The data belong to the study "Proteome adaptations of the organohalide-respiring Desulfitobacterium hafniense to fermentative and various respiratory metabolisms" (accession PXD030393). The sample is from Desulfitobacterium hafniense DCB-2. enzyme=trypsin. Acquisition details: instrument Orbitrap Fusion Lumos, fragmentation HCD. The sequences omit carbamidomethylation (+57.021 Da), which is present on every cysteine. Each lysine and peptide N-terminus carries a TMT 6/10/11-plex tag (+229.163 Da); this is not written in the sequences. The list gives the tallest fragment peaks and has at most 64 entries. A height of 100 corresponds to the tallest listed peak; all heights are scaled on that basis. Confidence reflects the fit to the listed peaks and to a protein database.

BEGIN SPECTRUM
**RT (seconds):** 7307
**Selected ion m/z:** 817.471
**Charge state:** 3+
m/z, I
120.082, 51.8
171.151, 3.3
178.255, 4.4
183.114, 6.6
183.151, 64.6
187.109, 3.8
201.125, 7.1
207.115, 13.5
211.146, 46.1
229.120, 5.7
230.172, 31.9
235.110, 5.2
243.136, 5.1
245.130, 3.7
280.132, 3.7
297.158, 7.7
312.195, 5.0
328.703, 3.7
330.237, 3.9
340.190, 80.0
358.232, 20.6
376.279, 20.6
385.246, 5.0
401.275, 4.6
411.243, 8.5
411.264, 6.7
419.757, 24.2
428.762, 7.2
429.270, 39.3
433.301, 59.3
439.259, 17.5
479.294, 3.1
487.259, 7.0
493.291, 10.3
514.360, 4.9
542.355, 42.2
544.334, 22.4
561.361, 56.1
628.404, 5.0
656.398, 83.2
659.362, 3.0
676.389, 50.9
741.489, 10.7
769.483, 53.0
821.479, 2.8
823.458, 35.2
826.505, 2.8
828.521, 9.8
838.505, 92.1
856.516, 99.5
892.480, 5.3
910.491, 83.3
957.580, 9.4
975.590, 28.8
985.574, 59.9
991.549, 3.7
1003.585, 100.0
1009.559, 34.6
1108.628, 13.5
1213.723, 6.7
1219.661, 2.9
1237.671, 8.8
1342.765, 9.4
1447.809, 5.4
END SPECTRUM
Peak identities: 120.082 = F immonium; 183.114 = LS-H2O internal; 183.151 = PI-CO internal; 187.109 = VS internal; 201.125 = LS internal; 207.115 = SF-CO internal; 211.146 = PI internal; 229.120 = EV internal; 230.172 = cleaved tag; 235.110 = SF internal; 243.136 = IE internal; 245.130 = FP internal; 330.237 = a1; 340.190 = PIE internal; 358.232 = b1; 376.279 = y1; 401.275 = a2; 429.270 = b2; 433.301 = y2; 439.259 = PIEV internal; 487.259 = FPIE internal; 514.360 = a3; 542.355 = b3; 544.334 = y3-NH3; 561.361 = y3; 628.404 = a4; 656.398 = b4; 659.362 = y4-NH3; 676.389 = y4; 741.489 = a5; 769.483 = b5; 823.458 = y5; 828.521 = a6; 838.505 = b6-H2O; 856.516 = b6; 892.480 = y6-H2O; 910.491 = y6; 975.590 = a7; 985.574 = b7-H2O; 991.549 = y7-H2O; 1003.585 = b7; 1009.559 = y7; 1108.628 = y8; 1213.723 = b9; 1219.661 = y9-H2O; 1237.671 = y9; 1342.765 = b10; 1447.809 = y11
Proposed peptide: QALNLSFPIEVVSFDQGK
Reliability: 99%
PTMs: only the fixed ones
Chemical formula: C107[13C]8H182N24[15N]2O32
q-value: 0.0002
Protein match: Methyl-accepting chemotaxis sensory transducer (Dhaf_4636, B8FXN6)
Measured neutral mass: 2449.391 Da
Residues whose order the peaks leave open: P8-I9